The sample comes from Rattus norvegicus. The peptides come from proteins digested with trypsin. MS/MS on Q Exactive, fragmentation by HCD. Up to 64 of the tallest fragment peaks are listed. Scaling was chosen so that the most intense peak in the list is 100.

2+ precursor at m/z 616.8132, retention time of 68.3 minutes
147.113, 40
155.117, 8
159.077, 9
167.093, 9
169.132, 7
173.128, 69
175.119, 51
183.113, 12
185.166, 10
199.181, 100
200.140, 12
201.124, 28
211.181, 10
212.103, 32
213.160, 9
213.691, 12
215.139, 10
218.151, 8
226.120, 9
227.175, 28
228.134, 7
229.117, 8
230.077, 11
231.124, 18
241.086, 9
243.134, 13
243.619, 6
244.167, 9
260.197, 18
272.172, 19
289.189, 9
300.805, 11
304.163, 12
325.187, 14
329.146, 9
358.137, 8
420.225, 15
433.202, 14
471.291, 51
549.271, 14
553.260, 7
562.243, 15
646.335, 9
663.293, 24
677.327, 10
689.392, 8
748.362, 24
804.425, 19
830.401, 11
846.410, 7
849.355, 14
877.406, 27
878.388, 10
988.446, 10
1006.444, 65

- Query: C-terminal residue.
  Lysine, written K.

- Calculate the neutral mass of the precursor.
  Take the m/z, subtract 1.00728, multiply what remains by 2, and you get 1231.612 Da.

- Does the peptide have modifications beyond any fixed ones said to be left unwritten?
  Yes, record carbamidomethylation on C8.

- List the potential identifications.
  LLEEAQEC(cam)LK
Reliability: firm
Lower-ranked matches: none close

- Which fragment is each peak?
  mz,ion
147.113,y1
199.181,a2
227.175,b2
260.197,y2
329.146,internal-EAQ
420.225,y3
549.271,y4
677.327,y5
748.362,y6
877.406,y7
988.446,y8-H2O
1006.444,y8

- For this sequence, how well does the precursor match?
  A theoretical m/z of 616.8132 puts the error at 0.0 ppm.